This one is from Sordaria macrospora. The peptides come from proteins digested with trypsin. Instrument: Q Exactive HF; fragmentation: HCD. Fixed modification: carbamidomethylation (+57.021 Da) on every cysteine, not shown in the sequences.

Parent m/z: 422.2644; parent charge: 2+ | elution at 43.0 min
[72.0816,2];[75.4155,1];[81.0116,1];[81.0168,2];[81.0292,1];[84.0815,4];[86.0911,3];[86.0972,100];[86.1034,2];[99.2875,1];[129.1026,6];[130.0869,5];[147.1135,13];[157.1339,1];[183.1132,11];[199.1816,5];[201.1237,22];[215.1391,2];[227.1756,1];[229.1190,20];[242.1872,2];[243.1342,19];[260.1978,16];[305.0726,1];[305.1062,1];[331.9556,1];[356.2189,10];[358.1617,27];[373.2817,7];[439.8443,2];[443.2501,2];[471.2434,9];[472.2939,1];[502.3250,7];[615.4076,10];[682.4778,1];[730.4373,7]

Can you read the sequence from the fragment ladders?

Precursor neutral mass is 842.514 Da (m/z 422.2644, charge state 2+).

y series, read from the C-terminus, starting from water plus a proton (19.018):
y1 147.1135: +128.0957 = K
y2 260.1978: +113.0843 = L/I
y3 373.2817: +113.0839 = L/I
y4 502.3250: +129.0433 = E
y5 615.4076: +113.0826 = L/I
y6 730.4373: +115.0297 = D
Final y -> MH+: 113.08 = L/I

For the b series, read from the N-terminus and start from a proton (1.007):
b2 229.1190: +228.1117 = a gap that fits D + L/I, or E + V, or M + P (order open)
b4 471.2434: +242.1244 = a gap that fits E + L/I, or K + N (order open)
From the last b ion to the whole peptide (MH+ - H2O): 354.27 = a gap that this step does not resolve

Peptide matched to the spectrum: LDIEIIK, computed mass 842.511 Da. The masses do not tell L from I, so that choice is not read from the ladders.

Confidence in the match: confident
Fragment ions:
84.08	immonium K-NH3
86.10	immonium L/I
129.10	y1-H2O
130.09	y1-NH3
147.11	y1
199.18	int(II-CO)
201.12	a2
215.14	int(IE-CO)
227.18	int(II)
229.12	b2
242.19	y2-H2O
243.13	int(IE)
260.20	y2
356.22	int(IEI)
358.16	int(DIE)
373.28	y3
443.25	a4
471.24	b4
502.33	y4
615.41	y5
730.44	y6